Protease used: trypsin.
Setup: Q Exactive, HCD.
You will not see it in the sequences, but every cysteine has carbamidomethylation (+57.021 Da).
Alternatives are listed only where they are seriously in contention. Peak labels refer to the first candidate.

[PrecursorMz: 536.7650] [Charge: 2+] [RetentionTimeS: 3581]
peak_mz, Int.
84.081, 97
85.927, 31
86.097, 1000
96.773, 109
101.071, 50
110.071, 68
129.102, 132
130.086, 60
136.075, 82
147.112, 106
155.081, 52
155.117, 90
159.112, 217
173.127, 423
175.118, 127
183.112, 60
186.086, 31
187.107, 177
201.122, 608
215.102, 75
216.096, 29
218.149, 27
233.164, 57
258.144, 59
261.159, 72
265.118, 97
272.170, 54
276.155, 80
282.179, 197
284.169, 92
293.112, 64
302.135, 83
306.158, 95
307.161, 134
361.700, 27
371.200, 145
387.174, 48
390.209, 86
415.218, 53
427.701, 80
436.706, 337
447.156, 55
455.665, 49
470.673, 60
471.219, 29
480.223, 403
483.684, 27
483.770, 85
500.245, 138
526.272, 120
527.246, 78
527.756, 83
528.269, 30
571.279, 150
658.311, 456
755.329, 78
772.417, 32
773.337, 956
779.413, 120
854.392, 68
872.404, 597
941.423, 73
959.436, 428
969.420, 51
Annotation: 86.097 = imm(L/I) | 773.337 = y7 | 201.122 = b2 | 872.404 = y8 | 658.311 = y6 | 959.436 = y9 | 173.127 = a2 | 480.223 = y9^2 | 436.706 = y8^2 | 159.112 = internal-SV-CO | 282.179 = b3-H2O | 187.107 = internal-SV | 571.279 = y5 | 371.200 = y3 | 500.245 = y4 | 129.102 = y1-H2O | 147.112 = y1 | 84.081 = imm(K-NH3) | 284.169 = y2 | 302.135 = internal-SVD | 527.756 = p-H2O^2 | 427.701 = y8-H2O^2 | 755.329 = y7-H2O | 215.102 = internal-VD | 941.423 = y9-H2O | 110.071 = imm(H) | 854.392 = y8-H2O | 130.086 = y1-NH3 | 183.112 = b2-H2O | 415.218 = b4 | 387.174 = y7^2 | 471.219 = y9-H2O^2
Peptide call: LSVDSAESHK (prob. 0.99)
PTMs: none
Molecular formula: C44H73N13O18
Calculated monoisotopic mass: 1071.5197 Da
Precursor mass error: -3.9 ppm
Share of listed intensity explained: 78%
Backbone bonds with an ion: 9 of 9
Neutral mass: 1071.515 Da
Residues whose order the peaks leave open: none